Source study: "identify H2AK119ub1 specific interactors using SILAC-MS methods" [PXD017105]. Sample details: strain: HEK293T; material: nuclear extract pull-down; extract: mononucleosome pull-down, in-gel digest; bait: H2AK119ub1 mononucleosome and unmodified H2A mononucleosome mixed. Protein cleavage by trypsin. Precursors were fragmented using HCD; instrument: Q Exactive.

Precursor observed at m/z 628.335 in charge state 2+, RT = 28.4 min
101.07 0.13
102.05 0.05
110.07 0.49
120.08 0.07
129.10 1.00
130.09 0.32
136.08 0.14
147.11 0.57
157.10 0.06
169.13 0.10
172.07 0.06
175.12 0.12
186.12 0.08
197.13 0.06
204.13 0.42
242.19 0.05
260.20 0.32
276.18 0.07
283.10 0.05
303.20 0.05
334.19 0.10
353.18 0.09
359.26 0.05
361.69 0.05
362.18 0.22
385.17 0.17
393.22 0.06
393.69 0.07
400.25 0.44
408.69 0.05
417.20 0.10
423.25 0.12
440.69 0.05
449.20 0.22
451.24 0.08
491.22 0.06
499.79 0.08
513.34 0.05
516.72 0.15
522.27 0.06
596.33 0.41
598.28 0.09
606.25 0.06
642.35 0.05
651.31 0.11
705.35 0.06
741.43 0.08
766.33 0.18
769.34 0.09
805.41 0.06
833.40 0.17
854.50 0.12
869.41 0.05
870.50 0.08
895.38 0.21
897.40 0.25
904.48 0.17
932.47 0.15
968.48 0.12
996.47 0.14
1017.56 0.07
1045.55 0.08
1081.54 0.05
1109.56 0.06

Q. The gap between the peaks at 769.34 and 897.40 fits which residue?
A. That is a gap of 128.06, so it matches glutamine (Q) (residue mass 128.06).

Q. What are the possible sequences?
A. RFFM(+15.99)GNQVLK (confident)

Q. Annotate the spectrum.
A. {"147.11": "y1", "260.20": "y2", "359.26": "y3", "451.24": "b3", "598.28": "b4", "769.34": "b6", "385.17": "b6^2+", "897.40": "b7", "449.20": "b7^2+", "996.47": "b8", "129.10": "y1-H2O", "130.09": "y1-NH3", "242.19": "y2-H2O", "741.43": "y7-CH4SO", "705.35": "b6-CH4SO", "833.40": "b7-CH4SO", "440.69": "b7-NH3^2+", "932.47": "b8-CH4SO", "1045.55": "b9-CH4SO", "276.18": "a2", "423.25": "a3", "869.41": "a7", "968.48": "a8", "596.33": "parent-CH4SO^2+", "101.07": "imm. Q", "120.08": "imm. F"}

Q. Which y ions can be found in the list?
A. y1, y2 and y3.

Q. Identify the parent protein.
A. X-ray repair cross-complementing protein 5 (XRCC5, P13010), residues 354 to 363.

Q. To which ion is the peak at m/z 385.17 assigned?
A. The m/z 385.17 peak is b6^2+, meaning the first 6 residues (RFFMGN), charge 2+.